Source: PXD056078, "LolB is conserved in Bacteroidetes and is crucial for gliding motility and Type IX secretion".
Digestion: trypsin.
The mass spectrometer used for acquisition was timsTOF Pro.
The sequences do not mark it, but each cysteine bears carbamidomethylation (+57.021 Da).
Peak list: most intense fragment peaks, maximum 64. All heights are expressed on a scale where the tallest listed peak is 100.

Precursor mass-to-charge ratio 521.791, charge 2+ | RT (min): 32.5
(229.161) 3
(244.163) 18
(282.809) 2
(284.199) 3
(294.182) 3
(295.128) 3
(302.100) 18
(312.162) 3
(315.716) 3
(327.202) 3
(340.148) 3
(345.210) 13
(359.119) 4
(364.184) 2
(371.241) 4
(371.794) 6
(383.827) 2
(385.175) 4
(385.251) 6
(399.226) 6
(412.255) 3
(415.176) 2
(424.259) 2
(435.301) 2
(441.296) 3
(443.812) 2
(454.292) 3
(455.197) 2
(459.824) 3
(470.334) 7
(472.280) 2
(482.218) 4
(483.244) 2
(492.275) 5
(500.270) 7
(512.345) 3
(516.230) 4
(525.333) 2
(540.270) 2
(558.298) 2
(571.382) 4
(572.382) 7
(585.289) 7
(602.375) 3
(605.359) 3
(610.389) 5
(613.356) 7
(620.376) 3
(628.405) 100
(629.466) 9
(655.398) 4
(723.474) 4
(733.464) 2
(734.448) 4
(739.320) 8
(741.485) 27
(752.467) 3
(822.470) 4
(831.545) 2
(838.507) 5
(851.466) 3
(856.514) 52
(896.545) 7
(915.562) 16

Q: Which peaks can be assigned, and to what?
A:
m/z 244.16: y(2)
m/z 284.20: internal-IGI
m/z 302.10: b(3)
m/z 327.20: y(3)-H2O
m/z 345.21: y(3)
m/z 371.24: y(7)(2+)
m/z 399.23: internal-DIGI
m/z 415.18: b(4)
m/z 571.38: y(5)
m/z 585.29: b(6)
m/z 610.39: y(6)-H2O
m/z 628.41: y(6)
m/z 723.47: y(7)-H2O
m/z 741.49: y(7)
m/z 838.51: y(8)-H2O
m/z 856.51: y(8)

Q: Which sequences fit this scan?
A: GEDIGILTPK (prob. 0.99)

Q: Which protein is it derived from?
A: TPM domain-containing protein (SAMN05444388_113104, A0A1M5UDL9), residues 86 to 95.